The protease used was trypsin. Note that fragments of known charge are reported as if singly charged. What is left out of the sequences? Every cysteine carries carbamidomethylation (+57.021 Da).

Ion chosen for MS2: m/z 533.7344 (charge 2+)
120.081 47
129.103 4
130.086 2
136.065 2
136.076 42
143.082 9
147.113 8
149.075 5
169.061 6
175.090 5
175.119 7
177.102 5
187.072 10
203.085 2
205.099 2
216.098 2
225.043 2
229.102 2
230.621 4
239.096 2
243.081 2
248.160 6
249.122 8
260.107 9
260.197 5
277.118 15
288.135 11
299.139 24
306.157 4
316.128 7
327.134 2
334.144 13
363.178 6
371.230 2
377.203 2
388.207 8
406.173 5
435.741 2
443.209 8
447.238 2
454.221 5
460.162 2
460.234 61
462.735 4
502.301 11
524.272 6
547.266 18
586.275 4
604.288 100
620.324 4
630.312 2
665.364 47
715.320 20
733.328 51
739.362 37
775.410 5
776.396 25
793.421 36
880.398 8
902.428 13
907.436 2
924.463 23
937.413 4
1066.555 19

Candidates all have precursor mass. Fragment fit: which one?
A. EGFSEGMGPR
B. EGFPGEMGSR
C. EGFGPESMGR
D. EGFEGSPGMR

D fits best. How many b and y ions match? 7 for A, 6 for B, 7 for C and 11 for D.

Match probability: 99%
Annotated peaks: 604.288 = y6, 460.234 = y4, 733.328 = y7, 120.081 = immonium F, 715.320 = y7-H2O, 547.266 = y5, 277.118 = internal-FE, 334.144 = b3, 187.072 = b2, 880.398 = y8, 443.209 = y4-NH3, 249.122 = internal-FE-CO, 316.128 = b3-H2O, 175.119 = y1, 169.061 = b2-H2O, 363.178 = y3, 177.102 = internal-GF-CO, 937.413 = y9, 586.275 = y6-H2O, 306.157 = y2, 205.099 = internal-GF